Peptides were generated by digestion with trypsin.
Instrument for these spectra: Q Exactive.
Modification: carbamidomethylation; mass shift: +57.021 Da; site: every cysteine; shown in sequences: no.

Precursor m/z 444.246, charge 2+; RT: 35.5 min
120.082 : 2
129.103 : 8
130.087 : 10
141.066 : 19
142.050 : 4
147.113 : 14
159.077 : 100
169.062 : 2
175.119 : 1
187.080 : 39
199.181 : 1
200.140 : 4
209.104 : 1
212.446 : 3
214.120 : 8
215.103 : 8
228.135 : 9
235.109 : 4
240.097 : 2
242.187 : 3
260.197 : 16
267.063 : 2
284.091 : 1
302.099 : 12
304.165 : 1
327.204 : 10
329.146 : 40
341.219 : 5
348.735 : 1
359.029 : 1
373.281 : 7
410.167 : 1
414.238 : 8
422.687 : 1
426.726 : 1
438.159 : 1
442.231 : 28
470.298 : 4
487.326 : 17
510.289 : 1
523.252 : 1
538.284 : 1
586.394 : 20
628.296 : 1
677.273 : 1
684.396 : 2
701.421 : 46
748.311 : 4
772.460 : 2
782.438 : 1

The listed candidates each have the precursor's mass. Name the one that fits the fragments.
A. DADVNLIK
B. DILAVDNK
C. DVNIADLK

DADVNLIK, labeled A.

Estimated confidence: 99%
Assignments:
ion	m/z
y1-H2O	129.103
y1-NH3	130.087
y1	147.113
a2	159.077
b2-H2O	169.062
int NL-CO	200.140
int VN	214.120
int DV	215.103
int NL	228.135
y2-H2O	242.187
y2	260.197
b3-H2O	284.091
b3	302.099
int VNL	327.204
int DVN	329.146
int NLI	341.219
y3	373.281
int DVNL	442.231
y4-NH3	470.298
y4	487.326
y5	586.394
b6	628.296
y6-NH3	684.396
y6	701.421
y7	772.460